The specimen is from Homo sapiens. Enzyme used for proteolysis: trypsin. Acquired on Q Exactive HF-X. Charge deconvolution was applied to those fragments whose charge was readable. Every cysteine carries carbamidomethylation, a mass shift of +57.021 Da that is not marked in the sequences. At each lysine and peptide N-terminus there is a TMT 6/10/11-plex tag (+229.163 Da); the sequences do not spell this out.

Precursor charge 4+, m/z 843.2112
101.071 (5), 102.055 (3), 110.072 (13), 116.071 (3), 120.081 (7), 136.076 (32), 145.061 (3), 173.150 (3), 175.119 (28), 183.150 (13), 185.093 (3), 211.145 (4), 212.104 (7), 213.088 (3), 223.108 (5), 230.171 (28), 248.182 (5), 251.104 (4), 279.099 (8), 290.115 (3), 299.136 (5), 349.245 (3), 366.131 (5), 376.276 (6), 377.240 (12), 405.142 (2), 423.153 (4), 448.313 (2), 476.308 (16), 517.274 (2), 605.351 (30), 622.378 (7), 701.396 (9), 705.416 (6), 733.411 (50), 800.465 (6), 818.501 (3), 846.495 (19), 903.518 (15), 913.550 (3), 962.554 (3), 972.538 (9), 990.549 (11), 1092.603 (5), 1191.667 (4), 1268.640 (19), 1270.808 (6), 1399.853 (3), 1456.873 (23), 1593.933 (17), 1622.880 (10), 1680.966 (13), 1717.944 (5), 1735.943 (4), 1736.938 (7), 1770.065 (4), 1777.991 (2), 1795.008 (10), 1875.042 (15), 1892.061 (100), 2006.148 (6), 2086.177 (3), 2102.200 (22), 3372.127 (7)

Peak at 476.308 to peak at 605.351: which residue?
With a residue mass of 129.043, glutamate (E) matches the gap of 129.043.

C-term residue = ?
R (arginine).

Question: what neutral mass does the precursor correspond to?
Taking the proton mass 1.00728 off the m/z and then multiplying by 4 gives 3368.816 Da.

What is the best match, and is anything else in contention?
FVEQLGSYDPLPNSHGEKLVALNLDR
How sure: confident, 99%
Other contenders: none

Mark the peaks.
mz,ion
175.119,y1 +R
517.274,y4 +NLD
701.396,y6 +AL
800.465,y7 +V
913.550,y8 +L
1270.808,y9 +K
1399.853,y10 +E
1456.873,y11 +G
1593.933,y12 +H
1680.966,y13 +S
1795.008,y14 +N
1892.061,y15 +P
2102.200,y17 +PL
377.240,b1 +F
476.308,b2 +V
605.351,b3 +E
733.411,b4 +Q
846.495,b5 +L
903.518,b6 +G
990.549,b7 +S
1268.640,b9 +YD
1777.991,y14-NH3
1875.042,y15-NH3
972.538,b7-H2O
349.245,a1
448.313,a2
705.416,a4
818.501,a5
962.554,a7
145.061,internal GS
183.150,internal PL-CO
185.093,internal DP-CO
211.145,internal PL
212.104,internal PN
213.088,internal DP
223.108,internal SY-CO
251.104,internal SY
279.099,internal YD
299.136,internal PNS
366.131,internal SYD
423.153,internal GSYD
101.071,imm Q
102.055,imm E
110.072,imm H
120.081,imm F
136.076,imm Y
230.171,tag ion

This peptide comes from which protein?
Small ribosomal subunit protein bS16m (MRPS16, Q9Y3D3), residues 47 to 72.

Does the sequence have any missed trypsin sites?
1 missed: after K18.

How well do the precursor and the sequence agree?
Calculated m/z: 843.2106; error: +0.7 ppm.